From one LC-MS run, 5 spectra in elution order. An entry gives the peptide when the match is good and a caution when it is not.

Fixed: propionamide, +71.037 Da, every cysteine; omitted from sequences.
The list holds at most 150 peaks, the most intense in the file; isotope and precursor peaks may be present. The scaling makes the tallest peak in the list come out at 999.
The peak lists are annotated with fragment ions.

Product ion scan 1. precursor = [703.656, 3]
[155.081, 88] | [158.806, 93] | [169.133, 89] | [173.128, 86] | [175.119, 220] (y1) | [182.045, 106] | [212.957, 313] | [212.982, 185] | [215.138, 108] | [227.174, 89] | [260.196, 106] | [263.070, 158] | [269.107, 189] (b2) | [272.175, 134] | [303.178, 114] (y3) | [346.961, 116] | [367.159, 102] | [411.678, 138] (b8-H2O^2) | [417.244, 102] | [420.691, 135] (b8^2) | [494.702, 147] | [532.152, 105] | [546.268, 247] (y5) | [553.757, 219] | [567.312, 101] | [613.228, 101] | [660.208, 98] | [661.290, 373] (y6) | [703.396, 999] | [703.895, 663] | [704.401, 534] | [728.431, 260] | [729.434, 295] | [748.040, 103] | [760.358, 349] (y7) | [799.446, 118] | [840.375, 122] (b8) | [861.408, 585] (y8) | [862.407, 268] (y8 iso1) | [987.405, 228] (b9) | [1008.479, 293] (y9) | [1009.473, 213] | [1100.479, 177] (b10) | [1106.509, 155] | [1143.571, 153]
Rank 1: MHSPQTSAM[Oxidation]LFTVDNEAGR picked at isotope +1
Certainty: 0.98
Alternatives: none

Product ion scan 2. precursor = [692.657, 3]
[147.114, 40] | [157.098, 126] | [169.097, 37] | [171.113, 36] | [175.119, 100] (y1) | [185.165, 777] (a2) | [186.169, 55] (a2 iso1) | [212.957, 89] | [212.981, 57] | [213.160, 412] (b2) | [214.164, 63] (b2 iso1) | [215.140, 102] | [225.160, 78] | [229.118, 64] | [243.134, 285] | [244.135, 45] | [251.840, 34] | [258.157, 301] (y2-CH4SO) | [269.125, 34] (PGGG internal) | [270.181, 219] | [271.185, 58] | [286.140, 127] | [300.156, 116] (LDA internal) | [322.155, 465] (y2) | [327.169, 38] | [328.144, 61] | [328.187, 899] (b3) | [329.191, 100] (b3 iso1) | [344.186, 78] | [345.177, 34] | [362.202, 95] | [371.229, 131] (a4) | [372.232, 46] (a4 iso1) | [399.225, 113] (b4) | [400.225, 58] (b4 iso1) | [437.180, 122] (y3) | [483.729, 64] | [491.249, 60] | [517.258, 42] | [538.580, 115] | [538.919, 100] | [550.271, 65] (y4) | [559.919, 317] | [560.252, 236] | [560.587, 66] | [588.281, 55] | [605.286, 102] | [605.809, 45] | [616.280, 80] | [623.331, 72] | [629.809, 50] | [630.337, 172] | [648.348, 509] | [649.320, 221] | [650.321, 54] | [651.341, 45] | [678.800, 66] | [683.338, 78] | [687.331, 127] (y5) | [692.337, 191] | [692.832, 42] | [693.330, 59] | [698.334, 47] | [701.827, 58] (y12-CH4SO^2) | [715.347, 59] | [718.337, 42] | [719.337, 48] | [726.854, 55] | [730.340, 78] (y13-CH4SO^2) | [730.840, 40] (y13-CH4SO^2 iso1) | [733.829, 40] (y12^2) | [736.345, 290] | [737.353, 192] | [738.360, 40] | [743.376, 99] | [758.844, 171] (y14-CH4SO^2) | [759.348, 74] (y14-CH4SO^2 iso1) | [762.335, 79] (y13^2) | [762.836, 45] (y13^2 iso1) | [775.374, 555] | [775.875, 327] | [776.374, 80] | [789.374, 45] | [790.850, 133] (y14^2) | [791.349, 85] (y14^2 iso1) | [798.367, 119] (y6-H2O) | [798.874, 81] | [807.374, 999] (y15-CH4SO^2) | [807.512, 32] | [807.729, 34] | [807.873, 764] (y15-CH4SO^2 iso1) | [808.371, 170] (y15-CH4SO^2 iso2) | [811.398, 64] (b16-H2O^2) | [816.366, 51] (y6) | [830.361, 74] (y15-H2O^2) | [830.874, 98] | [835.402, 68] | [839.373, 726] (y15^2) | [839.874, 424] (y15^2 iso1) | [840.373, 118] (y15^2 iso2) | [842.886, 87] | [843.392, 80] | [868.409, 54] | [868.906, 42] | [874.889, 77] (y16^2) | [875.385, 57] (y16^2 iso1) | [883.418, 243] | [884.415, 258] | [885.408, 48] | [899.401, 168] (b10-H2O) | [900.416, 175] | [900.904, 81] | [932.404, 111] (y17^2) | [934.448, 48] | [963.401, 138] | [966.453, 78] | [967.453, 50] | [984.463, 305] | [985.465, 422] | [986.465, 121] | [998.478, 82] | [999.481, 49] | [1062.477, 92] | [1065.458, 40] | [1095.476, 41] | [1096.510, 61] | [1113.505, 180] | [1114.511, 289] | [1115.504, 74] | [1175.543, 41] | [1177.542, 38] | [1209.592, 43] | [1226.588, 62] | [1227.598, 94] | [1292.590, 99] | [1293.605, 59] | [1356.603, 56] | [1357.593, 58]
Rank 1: VLDAPGGGSM[Dioxidation]LVMEHLDM[Oxidation]R
Certainty: 0.50
Alternatives: VLDAPGGGSMLVM[Dioxidation]EHLDM[Oxidation]R [0.35]
Too few site-determining ions to place the modification firmly.

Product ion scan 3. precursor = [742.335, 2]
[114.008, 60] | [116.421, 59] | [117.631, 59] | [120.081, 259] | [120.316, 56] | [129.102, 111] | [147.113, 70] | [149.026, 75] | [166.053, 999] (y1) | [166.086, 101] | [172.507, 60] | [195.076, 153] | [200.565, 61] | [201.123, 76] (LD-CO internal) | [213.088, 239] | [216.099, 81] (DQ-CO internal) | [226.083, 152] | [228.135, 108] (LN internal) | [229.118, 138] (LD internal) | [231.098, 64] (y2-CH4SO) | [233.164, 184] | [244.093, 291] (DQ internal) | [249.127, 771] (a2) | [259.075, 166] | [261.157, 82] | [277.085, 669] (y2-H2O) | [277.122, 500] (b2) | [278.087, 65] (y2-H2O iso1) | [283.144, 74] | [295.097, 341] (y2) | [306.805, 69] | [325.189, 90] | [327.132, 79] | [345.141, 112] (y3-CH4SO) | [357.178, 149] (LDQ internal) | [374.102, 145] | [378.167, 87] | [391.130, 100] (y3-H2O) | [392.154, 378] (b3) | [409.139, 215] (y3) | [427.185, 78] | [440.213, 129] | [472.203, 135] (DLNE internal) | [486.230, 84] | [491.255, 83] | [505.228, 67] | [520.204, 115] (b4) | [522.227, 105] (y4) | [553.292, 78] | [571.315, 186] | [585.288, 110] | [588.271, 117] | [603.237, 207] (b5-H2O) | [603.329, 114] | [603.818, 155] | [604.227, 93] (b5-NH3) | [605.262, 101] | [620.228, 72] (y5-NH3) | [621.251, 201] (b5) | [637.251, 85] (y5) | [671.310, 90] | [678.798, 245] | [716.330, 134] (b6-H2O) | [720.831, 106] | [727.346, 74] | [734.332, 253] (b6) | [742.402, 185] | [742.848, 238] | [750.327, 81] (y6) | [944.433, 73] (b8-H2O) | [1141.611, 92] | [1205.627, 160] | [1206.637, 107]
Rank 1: M[Dioxidation]LDQTLLDLNEM[Oxidation]
Certainty: 0.90
Alternatives: none

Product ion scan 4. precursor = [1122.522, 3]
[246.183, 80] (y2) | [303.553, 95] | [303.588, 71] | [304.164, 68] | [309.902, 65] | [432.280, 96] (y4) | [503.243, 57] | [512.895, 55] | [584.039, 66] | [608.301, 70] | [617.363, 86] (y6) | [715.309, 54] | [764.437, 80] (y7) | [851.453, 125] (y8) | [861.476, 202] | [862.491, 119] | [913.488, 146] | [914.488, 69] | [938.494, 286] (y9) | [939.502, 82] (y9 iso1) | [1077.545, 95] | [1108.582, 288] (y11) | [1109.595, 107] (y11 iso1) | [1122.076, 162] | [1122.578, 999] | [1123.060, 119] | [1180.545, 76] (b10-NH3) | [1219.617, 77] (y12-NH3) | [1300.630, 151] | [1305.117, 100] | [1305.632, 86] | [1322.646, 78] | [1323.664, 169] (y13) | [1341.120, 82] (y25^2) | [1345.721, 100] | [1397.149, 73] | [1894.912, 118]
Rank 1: NTPWADNWLVDTGEDEAQSQGLSSFGQSVVK
Certainty: 0.90
Alternatives: none

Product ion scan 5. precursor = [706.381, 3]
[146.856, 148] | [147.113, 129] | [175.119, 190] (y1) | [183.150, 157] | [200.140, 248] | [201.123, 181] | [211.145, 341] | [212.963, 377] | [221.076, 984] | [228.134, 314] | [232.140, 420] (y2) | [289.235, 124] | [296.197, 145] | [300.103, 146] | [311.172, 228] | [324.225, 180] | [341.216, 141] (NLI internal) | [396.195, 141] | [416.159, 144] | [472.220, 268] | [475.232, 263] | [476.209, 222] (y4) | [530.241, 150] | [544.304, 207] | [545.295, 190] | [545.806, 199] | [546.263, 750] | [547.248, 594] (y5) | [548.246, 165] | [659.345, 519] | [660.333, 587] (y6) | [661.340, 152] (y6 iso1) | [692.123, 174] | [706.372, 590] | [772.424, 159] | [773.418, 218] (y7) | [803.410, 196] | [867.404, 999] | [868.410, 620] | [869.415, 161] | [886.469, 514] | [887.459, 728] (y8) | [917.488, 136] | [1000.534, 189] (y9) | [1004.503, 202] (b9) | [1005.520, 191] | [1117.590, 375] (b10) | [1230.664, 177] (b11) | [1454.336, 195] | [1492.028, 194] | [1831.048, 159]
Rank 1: EKFSPLTSNLINLLAEN[Deamidated]GR
Certainty: 0.98
Alternatives: none

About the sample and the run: Origin (species): Bos taurus. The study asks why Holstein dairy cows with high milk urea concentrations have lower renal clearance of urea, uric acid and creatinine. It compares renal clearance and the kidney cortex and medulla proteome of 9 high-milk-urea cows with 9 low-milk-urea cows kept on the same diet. Sample details: strain: German Holstein; material: kidney cortex and medulla; medium: total mixed ration, 15% crude protein. The sample was digested using trypsin. Source instrument: Q Exactive HF.